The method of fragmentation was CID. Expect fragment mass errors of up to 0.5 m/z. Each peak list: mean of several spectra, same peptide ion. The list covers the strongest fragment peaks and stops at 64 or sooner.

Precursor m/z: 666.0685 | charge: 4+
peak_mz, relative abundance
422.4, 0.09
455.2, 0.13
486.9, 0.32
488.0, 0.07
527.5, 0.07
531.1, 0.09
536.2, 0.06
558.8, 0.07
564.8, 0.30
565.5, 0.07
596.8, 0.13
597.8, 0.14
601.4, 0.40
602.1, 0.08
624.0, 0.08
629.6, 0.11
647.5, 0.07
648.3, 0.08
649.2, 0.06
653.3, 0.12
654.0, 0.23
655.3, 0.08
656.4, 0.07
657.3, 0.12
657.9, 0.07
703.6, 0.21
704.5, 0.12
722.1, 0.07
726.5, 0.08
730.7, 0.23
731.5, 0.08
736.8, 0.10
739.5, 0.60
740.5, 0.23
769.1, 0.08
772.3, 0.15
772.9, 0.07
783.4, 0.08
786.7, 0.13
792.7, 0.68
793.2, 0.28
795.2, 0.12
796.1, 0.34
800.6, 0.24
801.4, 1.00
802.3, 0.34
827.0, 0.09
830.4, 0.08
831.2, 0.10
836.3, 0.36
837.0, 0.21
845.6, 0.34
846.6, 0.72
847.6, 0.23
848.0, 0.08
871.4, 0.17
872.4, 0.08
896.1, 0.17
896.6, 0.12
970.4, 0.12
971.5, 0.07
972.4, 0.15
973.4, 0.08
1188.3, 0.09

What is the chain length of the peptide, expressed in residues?
23 residues.

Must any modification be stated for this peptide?
Yes, namely carbamidomethylation on C5 and carbamidomethylation on C12.

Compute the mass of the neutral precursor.
2660.245 Da, i.e. (m/z − 1.00728) × 4.

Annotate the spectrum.
455.2 (y(4)), 972.4 (y(9)), 486.9 (y(9)²⁺), 624.0 (y(11)²⁺ +HH), 739.5 (y(13)²⁺ +AC(+57.02)), 796.1 (y(14)²⁺ +L), 531.1 (y(14)³⁺), 846.6 (y(15)²⁺ +T), 564.8 (y(15)³⁺), 896.1 (y(16)²⁺ +V), 597.8 (y(16)³⁺), 726.5 (y(19)³⁺ +C(+57.02)LL), 772.3 (y(20)³⁺ +H), 801.4 (y(21)³⁺ +S), 871.4 (b(7)), 970.4 (b(8) +V), 536.2 (b(9)²⁺ +T), 845.6 (b(14)²⁺), 1188.3 (b(21)²⁺), 792.7 (b(21)³⁺), 836.3 (b(22)³⁺ or b(14)-H2O²⁺), 872.4 (b(7) M+1), 971.5 (b(8) M+1), 973.4 (y(9) M+1)

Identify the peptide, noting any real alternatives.
FLSHC(+57.02)LLVTLAC(+57.02)HHPGDFTPAMH
Assignment confidence: 0.99